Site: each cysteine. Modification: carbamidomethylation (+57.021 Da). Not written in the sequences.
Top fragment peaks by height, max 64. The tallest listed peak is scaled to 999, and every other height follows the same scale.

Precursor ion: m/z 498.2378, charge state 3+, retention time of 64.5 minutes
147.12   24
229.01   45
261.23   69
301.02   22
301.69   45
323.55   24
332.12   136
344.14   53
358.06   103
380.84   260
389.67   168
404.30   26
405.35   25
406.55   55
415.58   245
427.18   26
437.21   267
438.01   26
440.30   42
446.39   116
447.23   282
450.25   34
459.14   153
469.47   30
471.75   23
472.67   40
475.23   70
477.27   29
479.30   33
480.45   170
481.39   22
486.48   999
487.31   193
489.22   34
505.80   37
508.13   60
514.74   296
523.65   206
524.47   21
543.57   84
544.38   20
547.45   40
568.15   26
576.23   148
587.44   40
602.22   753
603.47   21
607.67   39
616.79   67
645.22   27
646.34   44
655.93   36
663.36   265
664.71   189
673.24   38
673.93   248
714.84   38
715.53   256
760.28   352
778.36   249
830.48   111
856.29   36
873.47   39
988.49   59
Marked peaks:
147.12	y1+ +K
261.23	y2+ +N
447.23	y3+ +W
576.23	y4+ +E
663.36	y5+ +S
332.12	y5++
778.36	y6+ +D
389.67	y6++
446.39	y7++ +I
602.22	b6+
301.69	b6++
715.53	b7+ +I
358.06	b7++
830.48	b8+ +D
415.58	b8++
523.65	b10++ +SE
616.79	b11++ +W
380.84	y6-H2O++
437.21	y7-H2O++
514.74	b10-H2O++
459.14	b9++ or a5+
673.93	b12++ or y12-H2O++
Best hit: KGN(deam)SVDIDSEWNK, 0.95
Monoisotopic mass: 1491.6842 Da
Bond coverage: 7 of 12
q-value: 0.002
Protein match: Spider silk-constituting element SpiCE-NMi1 (SpiCE-NMi1, A0A8X6WI55)
Stretches of unproven order: K1-D6

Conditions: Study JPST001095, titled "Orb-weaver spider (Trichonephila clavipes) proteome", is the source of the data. The sample is from Trichonephila clavipes. Proteolysis was carried out with trypsin. These spectra were measured on LTQ Orbitrap. Low-resolution MS/MS; allow 0.5 m/z on fragment masses.